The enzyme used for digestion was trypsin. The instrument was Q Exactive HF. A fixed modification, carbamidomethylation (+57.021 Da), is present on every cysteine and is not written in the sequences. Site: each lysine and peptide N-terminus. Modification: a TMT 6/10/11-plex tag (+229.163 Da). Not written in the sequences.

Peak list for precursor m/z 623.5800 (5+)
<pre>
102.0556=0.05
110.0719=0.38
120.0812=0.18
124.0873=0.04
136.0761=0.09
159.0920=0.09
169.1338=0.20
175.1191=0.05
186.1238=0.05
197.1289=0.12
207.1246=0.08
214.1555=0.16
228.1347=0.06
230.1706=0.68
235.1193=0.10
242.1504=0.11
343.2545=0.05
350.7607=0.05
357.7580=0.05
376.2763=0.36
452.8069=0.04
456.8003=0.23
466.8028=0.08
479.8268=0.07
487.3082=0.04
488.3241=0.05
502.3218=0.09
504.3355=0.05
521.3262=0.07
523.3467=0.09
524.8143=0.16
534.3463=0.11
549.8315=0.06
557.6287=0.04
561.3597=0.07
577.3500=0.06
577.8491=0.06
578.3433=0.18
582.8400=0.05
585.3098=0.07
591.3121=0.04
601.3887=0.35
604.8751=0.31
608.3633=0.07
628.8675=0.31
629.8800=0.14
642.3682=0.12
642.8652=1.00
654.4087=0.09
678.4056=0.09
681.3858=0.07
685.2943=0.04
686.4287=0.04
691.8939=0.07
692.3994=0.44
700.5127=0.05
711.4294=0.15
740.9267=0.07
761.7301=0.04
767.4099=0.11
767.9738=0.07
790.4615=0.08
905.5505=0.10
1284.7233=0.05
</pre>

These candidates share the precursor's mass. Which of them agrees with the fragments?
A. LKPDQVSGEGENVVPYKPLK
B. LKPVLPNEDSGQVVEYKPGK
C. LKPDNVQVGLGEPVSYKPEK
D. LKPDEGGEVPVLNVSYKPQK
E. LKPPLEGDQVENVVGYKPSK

D. Series b and y, matched ions: 5 for A, 4 for B, 5 for C, 21 for D and 4 for E.

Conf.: good, 90%
Fragment annotation: 376.2763 -> y1+, 504.3355 -> y2+, 601.3887 -> y3+, 479.8268 -> y4++, 561.3597 -> y5++, 604.8751 -> y6++, 654.4087 -> y7++, 711.4294 -> y8++, 767.9738 -> y9++, 343.2545 -> b1+, 700.5127 -> b2+, 350.7607 -> b2++, 456.8003 -> b4++, 521.3262 -> b5++, 549.8315 -> b6++, 578.3433 -> b7++, 1284.7233 -> b8+, 642.8652 -> b8++, 692.3994 -> b9++, 740.9267 -> b10++, 790.4615 -> b11++, 487.3082 -> y2-NH3+, 169.1338 -> internal-VP-CO, 197.1289 -> internal-VP, 228.1347 -> internal-LN, 608.3633 -> internal-SYK, 102.0556 -> imm(E), 136.0761 -> imm(Y), 230.1706 -> cleaved tag